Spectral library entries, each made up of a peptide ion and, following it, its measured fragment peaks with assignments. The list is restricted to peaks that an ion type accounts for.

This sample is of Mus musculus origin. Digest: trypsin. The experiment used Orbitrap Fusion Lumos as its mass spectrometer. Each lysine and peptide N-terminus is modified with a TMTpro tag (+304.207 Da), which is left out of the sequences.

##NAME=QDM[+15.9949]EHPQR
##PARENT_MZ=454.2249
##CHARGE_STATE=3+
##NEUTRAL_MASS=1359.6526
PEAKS
(400.23 999) <y3+> / (110.07 440) <Imm-H> / (548.30 384) <b2+> / (537.29 340) <y4+> / (175.12 257) <y1+>
(760.38 225) <b4-CH4SO+> / (864.39 140) <y7-CH4SO+> / (433.27 137) <b1+> / (383.20 115) <y3-NH3+> / (749.37 109) <y6-CH4SO+>
(631.34 93) <b3-CH4SO+> / (666.33 87) <y5+> / (226.12 73) <int(PQ)> / (303.18 66) <y2+> / (824.38 57) <b4+>
(382.22 45) <y3-H2O+> / (305.21 43) <tag ion> / (695.33 42) <b3+> / (286.15 41) <y2-NH3+> / (200.62 38) <y3++>
(648.32 37) <y5-H2O+> / (520.31 31) <a2+> / (405.28 30) <a1+> / (796.38 26) <a4+> / (267.11 25) <int(EH)>
(324.66 21) <y5-H2O++> / (897.44 20) <b5-CH4SO+> / (813.37 18) <y6+> / (235.12 18) <int(HP)>
Assignment confidence: 0.99

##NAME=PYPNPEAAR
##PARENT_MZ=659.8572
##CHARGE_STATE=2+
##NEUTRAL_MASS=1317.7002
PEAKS
(565.33 999) <b2+> / (776.42 994) <b4+> / (754.38 940) <y7+> / (175.12 621) <y1+> / (317.19 587) <y3+>
(305.21 468) <tag ion> / (537.33 426) <a2+> / (543.29 374) <y5+> / (1002.51 252) <b6+> / (917.44 225) <y8+>
(526.26 209) <y5-NH3+> / (640.30 203) <y6-NH3+> / (298.14 196) <int(PEA)> / (737.35 183) <y7-NH3+> / (212.10 166) <int(PN)>
(227.10 149) <int(PE)> / (1073.55 137) <b7+> / (158.09 124) <y1-NH3+> / (438.20 116) <int(PNPE)> / (509.23 108) <int(PNPEA)>
(300.17 101) <y3-NH3+> / (229.13 85) <y2-NH3+> / (369.18 80) <int(PEAA)> / (580.27 70) <int(PNPEAA)> / (748.43 69) <a4+>
(657.33 67) <y6+> / (985.49 67) <b6-NH3+> / (246.16 65) <y2+> / (199.11 47) <int(PE-CO)> / (974.52 44) <a6+>
(374.27 40) <a1+> / (900.42 34) <y8-NH3+>
Assignment confidence: 0.99